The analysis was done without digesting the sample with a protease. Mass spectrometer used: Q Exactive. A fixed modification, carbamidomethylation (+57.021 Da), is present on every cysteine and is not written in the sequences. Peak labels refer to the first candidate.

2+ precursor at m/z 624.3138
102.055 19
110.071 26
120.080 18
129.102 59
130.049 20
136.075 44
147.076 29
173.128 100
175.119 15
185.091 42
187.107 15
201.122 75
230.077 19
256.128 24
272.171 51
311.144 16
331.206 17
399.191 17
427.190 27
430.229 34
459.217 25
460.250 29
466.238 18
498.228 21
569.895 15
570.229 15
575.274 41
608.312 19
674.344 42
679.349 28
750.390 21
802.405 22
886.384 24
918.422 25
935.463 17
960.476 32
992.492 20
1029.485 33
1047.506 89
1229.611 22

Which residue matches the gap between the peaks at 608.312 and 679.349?
The match is alanine (A): gap 71.037, residue mass 71.037.

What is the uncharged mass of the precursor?
Neutral mass = 2 × (m/z − 1.00728) = 1246.613 Da.

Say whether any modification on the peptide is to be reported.
Yes, namely acetylation on the N-terminus.

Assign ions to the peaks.
466.24 y4
608.31 y6
679.35 y7
750.39 y8
935.46 y11
992.49 y12
185.09 b2
256.13 b3
427.19 b6
498.23 b7
136.08 immonium Y

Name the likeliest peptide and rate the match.
[Acetyl]-AAAGGGAAAAAGRAY (fairly high)
Likely co-fragmented peptide: SLSGTQVDEGVR/2 at m/z 624.31, with y1 175.12, b2 201.12, y3 331.21, y4 460.25, y5 575.27, y6 674.34, y7 802.41, y9 960.48, y10 1047.51